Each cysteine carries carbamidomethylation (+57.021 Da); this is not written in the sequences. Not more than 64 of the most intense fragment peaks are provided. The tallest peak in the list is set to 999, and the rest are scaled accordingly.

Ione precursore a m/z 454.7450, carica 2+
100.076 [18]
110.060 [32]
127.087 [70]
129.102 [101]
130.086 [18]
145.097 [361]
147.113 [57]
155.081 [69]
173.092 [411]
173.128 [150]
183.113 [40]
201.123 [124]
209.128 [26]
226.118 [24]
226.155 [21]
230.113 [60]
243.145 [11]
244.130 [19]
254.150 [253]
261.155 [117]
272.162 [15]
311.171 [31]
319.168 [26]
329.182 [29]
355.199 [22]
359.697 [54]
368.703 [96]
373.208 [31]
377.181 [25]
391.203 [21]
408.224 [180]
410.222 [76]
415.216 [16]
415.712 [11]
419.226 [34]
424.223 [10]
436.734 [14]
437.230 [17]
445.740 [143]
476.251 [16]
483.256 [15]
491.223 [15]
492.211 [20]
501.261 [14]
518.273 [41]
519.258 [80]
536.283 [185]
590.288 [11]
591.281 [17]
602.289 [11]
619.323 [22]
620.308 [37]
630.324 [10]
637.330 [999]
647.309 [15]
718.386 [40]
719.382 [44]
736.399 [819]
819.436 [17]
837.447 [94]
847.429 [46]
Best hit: ATVTQFNK 99%
Formula: C40H65N11O13
Calculated monoisotopic mass: 907.4763 Da
Explained intensity: 92%
Cleavages seen: 7 of 7
Annotation:
147.113 → y1+
261.155 → y2+
408.224 → y3+
536.283 → y4+
637.330 → y5+
319.168 → y5++
736.399 → y6+
368.703 → y6++
837.447 → y7+
419.226 → y7++
173.092 → b2+
272.162 → b3+
373.208 → b4+
501.261 → b5+
129.102 → y1-H2O+
130.086 → y1-NH3+
243.145 → y2-H2O+
244.130 → y2-NH3+
518.273 → y4-H2O+
519.258 → y4-NH3+
619.323 → y5-H2O+
620.308 → y5-NH3+
718.386 → y6-H2O+
359.697 → y6-H2O++
819.436 → y7-H2O+
410.222 → y7-H2O++
155.081 → b2-H2O+
254.150 → b3-H2O+
355.199 → b4-H2O+
483.256 → b5-H2O+
630.324 → b6-H2O+
145.097 → a2+
445.740 → p-H2O++
173.128 → int(TV-CO)
183.113 → int(TV-H2O)
201.123 → int(TV)
230.113 → int(TQ)
311.171 → int(VTQ-H2O)
329.182 → int(VTQ)
377.181 → int(TQF)
476.251 → int(VTQF)
491.223 → int(TQFN)

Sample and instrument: Conditions of this sample: run type: standard. Fragmentation was carried out by HCD. The sample consists of synthetic peptides.